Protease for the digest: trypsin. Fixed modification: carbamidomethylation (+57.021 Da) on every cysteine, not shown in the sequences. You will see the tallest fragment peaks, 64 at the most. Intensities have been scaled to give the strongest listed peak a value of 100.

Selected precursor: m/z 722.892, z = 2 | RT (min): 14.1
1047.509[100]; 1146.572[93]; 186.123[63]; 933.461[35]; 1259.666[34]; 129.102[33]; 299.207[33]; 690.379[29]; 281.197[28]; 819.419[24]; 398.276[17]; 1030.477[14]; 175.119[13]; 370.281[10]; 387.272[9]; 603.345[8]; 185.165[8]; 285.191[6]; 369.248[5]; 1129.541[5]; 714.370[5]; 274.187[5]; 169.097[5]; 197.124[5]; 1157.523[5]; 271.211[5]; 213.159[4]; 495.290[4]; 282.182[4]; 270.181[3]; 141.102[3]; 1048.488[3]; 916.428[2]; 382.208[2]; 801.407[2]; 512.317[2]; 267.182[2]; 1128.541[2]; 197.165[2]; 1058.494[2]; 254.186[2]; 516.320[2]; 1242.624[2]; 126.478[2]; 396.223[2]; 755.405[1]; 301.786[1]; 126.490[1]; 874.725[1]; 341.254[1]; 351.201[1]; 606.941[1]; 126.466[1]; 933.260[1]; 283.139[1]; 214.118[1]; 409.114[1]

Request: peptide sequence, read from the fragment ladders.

The precursor's neutral mass is 1443.769 Da, given m/z 722.892 and charge 2+.

y series, read from the C-terminus, starting from water plus a proton (19.018):
y1 175.119: +156.101 = R
y2 274.187: +99.068 = V
y3 387.272: +113.085 = L/I
y5 603.345: +216.073 = a gap consistent with D + T, or E + S
y6 690.379: +87.034 = S
y7 819.419: +129.040 = E
y8 933.461: +114.042 = N
y9 1047.509: +114.048 = N
y10 1146.572: +99.063 = V
y11 1259.666: +113.094 = L/I
Beyond the last y ion, up to the whole peptide (MH+): 185.11 = a gap consistent with G + K

Take a proton (1.007) as the start and read the b series from the N-terminus:
b2 186.123: +185.116 = a gap consistent with G + K
b3 299.207: +113.084 = L/I
b4 398.276: +99.069 = V
b5 512.317: +114.041 = N
b7 755.405: +243.088 = a gap consistent with D + Q, or E + N, or G + W

Together the steps give [185.116 Da]LVNNES[216.073 Da]LVR, with each open stretch written as its mass. L stands for leucine or isoleucine, which have the same mass.

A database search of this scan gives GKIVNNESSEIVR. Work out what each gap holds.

GK weighs 185.116, for the gap of 185.116.
SE weighs 216.075, for the gap of 216.073.
Calculated mass 1443.768 Da; observed 1443.769 Da.

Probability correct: 99%
Ions assigned: y9 at 1047.509, y10 at 1146.572, b2 at 186.123, y8 at 933.461, y11 at 1259.666, b3 at 299.207, y6 at 690.379, b3-18 at 281.197, y7 at 819.419, b4 at 398.276, y9-17 at 1030.477, y1 at 175.119, a4 at 370.281, y3 at 387.272, y5 at 603.345, int(IV-28) at 185.165, y10-17 at 1129.541, parent-17^2+ at 714.370, y2 at 274.187, b2-17 at 169.097, a3 at 271.211, int(IV) at 213.159, b5-17 at 495.290, b3-17 at 282.182, y8-17 at 916.428, y7-18 at 801.407, b5 at 512.317, y11-17 at 1242.624, b7 at 755.405, int(KIV) at 341.254, int(VN) at 214.118